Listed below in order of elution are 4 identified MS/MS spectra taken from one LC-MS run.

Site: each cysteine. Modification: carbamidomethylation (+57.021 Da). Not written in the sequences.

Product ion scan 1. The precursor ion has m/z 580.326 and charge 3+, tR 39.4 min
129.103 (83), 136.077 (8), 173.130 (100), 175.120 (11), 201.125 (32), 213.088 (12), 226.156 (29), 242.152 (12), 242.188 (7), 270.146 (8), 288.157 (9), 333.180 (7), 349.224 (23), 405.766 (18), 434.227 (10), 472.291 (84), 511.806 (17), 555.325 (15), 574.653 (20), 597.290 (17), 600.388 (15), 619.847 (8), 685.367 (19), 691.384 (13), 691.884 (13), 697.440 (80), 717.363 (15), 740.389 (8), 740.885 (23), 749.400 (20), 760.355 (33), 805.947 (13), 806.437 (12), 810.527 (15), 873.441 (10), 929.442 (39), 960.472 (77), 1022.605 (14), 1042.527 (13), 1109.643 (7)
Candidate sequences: {"KLQMESPDLPKPLSR": "almost certain"}
Modified residues: none
Interpreted peaks: 173.130 -> internal LS-CO, 175.120 -> y1, 201.125 -> internal LS, 213.088 -> internal PD, 226.156 -> internal PK, 242.152 -> internal LQ, 242.188 -> b2, 349.224 -> y6 2+, 405.766 -> y7 2+, 472.291 -> y4, 511.806 -> y9 2+, 555.325 -> y10 2+, 574.653 -> precursor-NH3 3+, 600.388 -> y5, 619.847 -> y11 2+, 685.367 -> y12 2+, 697.440 -> y6, 717.363 -> b6, 740.389 -> y13-H2O 2+, 740.885 -> y13-NH3 2+, 749.400 -> y13 2+, 805.947 -> y14 2+, 810.527 -> y7, 929.442 -> b8, 1022.605 -> y9, 1042.527 -> b9, 1109.643 -> y10

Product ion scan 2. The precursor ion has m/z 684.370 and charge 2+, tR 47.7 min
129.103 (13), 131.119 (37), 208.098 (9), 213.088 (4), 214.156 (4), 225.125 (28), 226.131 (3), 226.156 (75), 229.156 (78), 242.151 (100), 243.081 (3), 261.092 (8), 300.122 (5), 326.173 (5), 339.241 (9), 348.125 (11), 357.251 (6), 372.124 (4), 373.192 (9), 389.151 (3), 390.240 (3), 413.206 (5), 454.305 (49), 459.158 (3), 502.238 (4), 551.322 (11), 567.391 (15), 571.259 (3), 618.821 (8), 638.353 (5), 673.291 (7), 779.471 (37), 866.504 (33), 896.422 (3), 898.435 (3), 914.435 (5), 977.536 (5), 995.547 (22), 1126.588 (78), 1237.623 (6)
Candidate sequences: {"LQMESPDLPKPL": "almost certain"}
Modified residues: none
Interpreted peaks: 213.088 -> internal PD, 214.156 -> a2, 225.125 -> b2-NH3, 226.156 -> internal PK, 229.156 -> y2, 242.151 -> b2, 243.081 -> internal ME-H2O, 261.092 -> internal ME, 300.122 -> internal SPD, 326.173 -> internal PDL, 339.241 -> y3-H2O, 348.125 -> internal MES, 357.251 -> y3, 373.192 -> b3, 389.151 -> internal QME, 390.240 -> y7 2+, 413.206 -> internal SPDL, 454.305 -> y4, 502.238 -> b4, 551.322 -> internal PDLPK, 567.391 -> y5, 571.259 -> b5-H2O, 618.821 -> b11 2+, 779.471 -> y7, 866.504 -> y8, 896.422 -> b8-H2O, 914.435 -> b8, 977.536 -> y9-H2O, 995.547 -> y9, 1126.588 -> y10, 1237.623 -> y11-NH3

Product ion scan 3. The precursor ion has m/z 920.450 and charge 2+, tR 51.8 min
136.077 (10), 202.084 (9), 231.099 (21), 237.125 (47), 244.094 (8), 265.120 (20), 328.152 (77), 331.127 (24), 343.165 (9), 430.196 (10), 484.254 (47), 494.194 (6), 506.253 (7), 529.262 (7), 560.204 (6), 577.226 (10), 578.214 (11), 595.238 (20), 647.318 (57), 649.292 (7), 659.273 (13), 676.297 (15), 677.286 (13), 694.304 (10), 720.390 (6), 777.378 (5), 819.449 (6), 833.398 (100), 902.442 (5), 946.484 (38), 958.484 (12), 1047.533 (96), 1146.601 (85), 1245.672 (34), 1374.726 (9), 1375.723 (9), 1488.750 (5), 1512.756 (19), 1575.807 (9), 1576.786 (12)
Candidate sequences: {"TYSNEVVTLWYRPPD": "highly likely"}
Modified residues: none
Interpreted peaks: 136.077 -> imm(Y), 202.084 -> internal SN, 231.099 -> y2, 237.125 -> a2, 244.094 -> internal NE, 265.120 -> b2, 328.152 -> y3, 331.127 -> internal SNE, 343.165 -> internal NEV, 430.196 -> internal SNEV, 484.254 -> y4, 494.194 -> internal YSNE, 506.253 -> internal WYR, 577.226 -> b5-H2O, 578.214 -> b5-NH3, 595.238 -> b5, 647.318 -> y5, 676.297 -> b6-H2O, 677.286 -> b6-NH3, 694.304 -> b6, 833.398 -> y6, 946.484 -> y7, 1047.533 -> y8, 1146.601 -> y9, 1245.672 -> y10, 1488.750 -> y12, 1512.756 -> b12

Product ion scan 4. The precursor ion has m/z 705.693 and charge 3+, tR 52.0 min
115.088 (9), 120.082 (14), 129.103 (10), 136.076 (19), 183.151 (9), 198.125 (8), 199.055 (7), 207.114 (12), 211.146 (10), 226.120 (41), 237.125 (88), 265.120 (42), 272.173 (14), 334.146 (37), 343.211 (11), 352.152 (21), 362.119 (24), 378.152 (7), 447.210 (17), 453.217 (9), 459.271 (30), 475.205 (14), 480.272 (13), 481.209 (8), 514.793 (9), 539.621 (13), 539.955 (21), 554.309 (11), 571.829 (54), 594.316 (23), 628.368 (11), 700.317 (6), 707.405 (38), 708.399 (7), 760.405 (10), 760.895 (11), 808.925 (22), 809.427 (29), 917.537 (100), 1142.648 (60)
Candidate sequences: {"[+42.0106]-YSFPCYLPQPLINHAPR": "almost certain"}
Modified residues: acetylation on the N-terminus
Interpreted peaks: 120.082 -> imm(F), 136.076 -> imm(Y), 183.151 -> internal LP-CO, 198.125 -> internal PQ-CO, 211.146 -> internal LP, 226.120 -> internal PQ, 265.120 -> a2, 272.173 -> y2, 343.211 -> y3, 459.271 -> y8 2+, 480.272 -> y4, 514.793 -> y9-NH3 2+, 571.829 -> y10 2+, 594.316 -> y5, 628.368 -> y11 2+, 707.405 -> y6, 917.537 -> y8, 1142.648 -> y10

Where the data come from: Sample from Homo sapiens. Acquired with HCD fragmentation.